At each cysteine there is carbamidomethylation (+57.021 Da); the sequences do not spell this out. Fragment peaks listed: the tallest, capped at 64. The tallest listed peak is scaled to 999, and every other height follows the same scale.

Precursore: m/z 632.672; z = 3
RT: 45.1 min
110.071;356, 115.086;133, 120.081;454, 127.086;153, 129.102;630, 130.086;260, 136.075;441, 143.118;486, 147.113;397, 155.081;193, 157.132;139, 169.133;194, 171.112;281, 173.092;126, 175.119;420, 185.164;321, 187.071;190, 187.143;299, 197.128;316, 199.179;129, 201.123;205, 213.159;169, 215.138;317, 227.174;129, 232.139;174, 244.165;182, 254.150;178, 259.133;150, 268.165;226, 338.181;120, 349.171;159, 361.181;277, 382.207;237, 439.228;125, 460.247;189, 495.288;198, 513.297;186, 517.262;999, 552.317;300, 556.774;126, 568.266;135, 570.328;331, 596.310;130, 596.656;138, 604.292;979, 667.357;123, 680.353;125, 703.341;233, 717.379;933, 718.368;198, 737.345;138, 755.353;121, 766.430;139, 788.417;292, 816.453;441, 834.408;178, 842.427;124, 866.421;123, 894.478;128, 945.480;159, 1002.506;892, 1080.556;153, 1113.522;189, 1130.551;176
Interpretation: LTAAGVGPVQGEVLSPASDK (very high)
Mods: none
Monoisotopic mass: 1895.0000 Da
Bond coverage: 12 of 19
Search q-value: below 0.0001
Protein match: Erythrocyte membrane protein band 4.1 like 1 (Epb41l1, E9PV14)
Protein positions: 699-718
Organism: Mus musculus
Neutral mass: 1894.994 Da
Ions assigned: 147.113 = y1+ +K, 349.171 = y3+ +SD, 517.262 = y5+ +PA, 259.133 = y5++, 604.292 = y6+ +S, 717.379 = y7+ +L, 816.453 = y8+ +V, 945.480 = y9+ +E, 1002.506 = y10+ +G, 1130.551 = y11+ +Q, 215.138 = b2+ +LT, 513.297 = b6+, 570.328 = b7+ +G, 1080.556 = b12+, 129.102 = y1-H2O+, 130.086 = y1-NH3+, 1113.522 = y11-NH3+, 556.774 = y11-H2O++, 197.128 = b2-H2O+, 268.165 = b3-H2O+, 495.288 = b6-H2O+, 552.317 = b7-H2O+, 187.143 = a2+, 127.086 = internal GP-CO, 155.081 = internal GP, 173.092 = internal TA, 185.164 = internal VL-CO, 187.071 = internal GE, 201.123 = internal LS, 213.159 = internal VL, 254.150 = internal VGP, 382.207 = internal GPVQ

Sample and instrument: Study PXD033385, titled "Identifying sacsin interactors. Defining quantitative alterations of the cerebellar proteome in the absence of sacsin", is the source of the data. The study's record names Homo sapiens and Mus musculus. Conditions of this sample: strain: C57BL/6; material: cerebellum; genotype: wild type; extract: whole tissue lysate (8 M urea); method: Orbitrap Exploris 480. The peptides come from proteins digested with trypsin. Fragmentation mode: HCD.